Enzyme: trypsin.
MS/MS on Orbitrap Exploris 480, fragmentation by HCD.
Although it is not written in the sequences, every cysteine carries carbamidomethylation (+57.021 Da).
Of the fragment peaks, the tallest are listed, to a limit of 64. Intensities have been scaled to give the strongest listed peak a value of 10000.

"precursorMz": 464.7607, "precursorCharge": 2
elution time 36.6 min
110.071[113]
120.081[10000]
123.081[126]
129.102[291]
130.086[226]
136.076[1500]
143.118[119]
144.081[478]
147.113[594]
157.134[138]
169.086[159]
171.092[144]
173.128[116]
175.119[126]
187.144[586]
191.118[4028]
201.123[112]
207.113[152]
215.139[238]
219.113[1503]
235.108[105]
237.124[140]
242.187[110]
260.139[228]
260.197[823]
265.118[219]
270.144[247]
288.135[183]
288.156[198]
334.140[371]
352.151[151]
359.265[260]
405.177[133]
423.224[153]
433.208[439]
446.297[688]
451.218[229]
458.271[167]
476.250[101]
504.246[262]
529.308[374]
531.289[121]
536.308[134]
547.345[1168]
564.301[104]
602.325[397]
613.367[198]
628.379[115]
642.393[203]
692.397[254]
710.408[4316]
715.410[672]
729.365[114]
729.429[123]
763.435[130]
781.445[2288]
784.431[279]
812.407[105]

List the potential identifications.
FAYTSVLK
Confidence: near certain, 99%
Other possibilities: none close

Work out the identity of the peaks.
120.081 (imm(F)), 129.102 (y1-H2O), 130.086 (y1-NH3), 136.076 (imm(Y)), 147.113 (y1), 191.118 (a2), 207.113 (internal-AY-CO), 215.139 (y4-NH3^2), 219.113 (b2), 235.108 (internal-AY), 237.124 (internal-YT-CO), 242.187 (y2-H2O), 260.197 (y2), 265.118 (internal-YT), 270.144 (internal-TSV-H2O), 288.156 (internal-TSV), 334.140 (internal-YTS-H2O), 352.151 (internal-YTS), 359.265 (y3), 446.297 (y4), 451.218 (internal-YTSV), 547.345 (y5), 692.397 (y6-H2O), 710.408 (y6), 763.435 (y7-H2O), 781.445 (y7)